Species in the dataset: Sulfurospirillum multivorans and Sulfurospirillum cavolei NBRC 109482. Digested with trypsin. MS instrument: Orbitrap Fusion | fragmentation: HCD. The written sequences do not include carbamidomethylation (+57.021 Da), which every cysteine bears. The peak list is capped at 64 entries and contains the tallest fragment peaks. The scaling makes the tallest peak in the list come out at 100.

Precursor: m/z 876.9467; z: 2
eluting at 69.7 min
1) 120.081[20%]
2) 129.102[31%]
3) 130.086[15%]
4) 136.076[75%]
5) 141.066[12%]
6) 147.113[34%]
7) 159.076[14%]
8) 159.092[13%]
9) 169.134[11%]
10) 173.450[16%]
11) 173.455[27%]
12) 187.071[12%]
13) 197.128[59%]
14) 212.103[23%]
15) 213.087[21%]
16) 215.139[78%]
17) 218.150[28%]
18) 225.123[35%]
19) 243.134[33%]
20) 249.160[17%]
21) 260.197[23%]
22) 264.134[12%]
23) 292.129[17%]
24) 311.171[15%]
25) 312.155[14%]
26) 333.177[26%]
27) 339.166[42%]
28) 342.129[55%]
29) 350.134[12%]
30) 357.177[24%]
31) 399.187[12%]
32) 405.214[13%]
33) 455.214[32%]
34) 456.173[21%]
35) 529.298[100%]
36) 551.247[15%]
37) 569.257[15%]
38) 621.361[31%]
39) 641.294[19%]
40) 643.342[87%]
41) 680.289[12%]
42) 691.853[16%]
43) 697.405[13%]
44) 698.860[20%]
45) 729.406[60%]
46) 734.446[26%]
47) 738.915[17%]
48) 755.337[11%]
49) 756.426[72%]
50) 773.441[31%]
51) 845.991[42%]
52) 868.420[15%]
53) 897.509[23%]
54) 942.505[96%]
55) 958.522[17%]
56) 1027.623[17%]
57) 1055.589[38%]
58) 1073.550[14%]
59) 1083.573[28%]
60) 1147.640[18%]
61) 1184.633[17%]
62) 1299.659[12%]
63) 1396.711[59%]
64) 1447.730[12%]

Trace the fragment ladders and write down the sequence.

Taking the precursor at m/z 876.9467 with its charge of 2+, we get a neutral mass of 1751.879 Da.

For the y series, read from the C-terminus and start from water plus a proton (19.018):
y1 147.113: +128.095 = K
y2 218.150: +71.037 = A
y3 333.177: +115.027 = D
y5 529.298: +196.121 = tentatively P + V, order unknown
y6 643.342: +114.044 = N
y7 756.426: +113.084 = L/I
y8 942.505: +186.079 = W
y9 1055.589: +113.084 = L/I
y10 1184.633: +129.044 = E
y11 1299.659: +115.026 = D
y12 1396.711: +97.052 = P
The gap from the last y ion to the whole peptide (MH+) is 356.18, which corresponds to a gap, not read here

The b series goes from the N-terminus, and its starting value is a proton (1.007):
b2 243.134: +242.127 = tentatively E + L/I, or K + N, order unknown
b3 357.177: +114.043 = N
b5 569.257: +212.080 = tentatively D + P, order unknown

These singly charged ions give only part of the sequence: [242.127 Da]NPDELWLN[196.121 Da]DAK. L stands for leucine or isoleucine, which have the same mass.

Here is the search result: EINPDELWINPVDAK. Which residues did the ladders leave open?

EI accounts for the 242.127 gap (calc. 242.127).
PV accounts for the 196.121 gap (calc. 196.121).
Peptide mass: 1751.873 Da (calculated).

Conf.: 99%
Peaks accounted for: 129.102: y1-H2O, 130.086: y1-NH3, 147.113: y1, 159.076: int. DA-CO, 159.092: immonium W, 169.134: int. PV-CO, 187.071: int. DA, 197.128: int. PV, 212.103: int. NP, 213.087: int. PD, 215.139: a2, 218.150: y2, 225.123: b2-H2O, 243.134: b2, 311.171: int. NPV, 312.155: int. PVD, 333.177: y3, 339.166: b3-H2O, 342.129: int. PDE, 357.177: b3, 455.214: int. PDEL, 456.173: int. NPDE, 529.298: y5, 551.247: b5-H2O, 569.257: b5, 641.294: int. PDELW, 643.342: y6, 680.289: b6-H2O, 698.860: y12++, 756.426: y7, 942.505: y8, 1055.589: y9, 1184.633: y10, 1299.659: y11, 1396.711: y12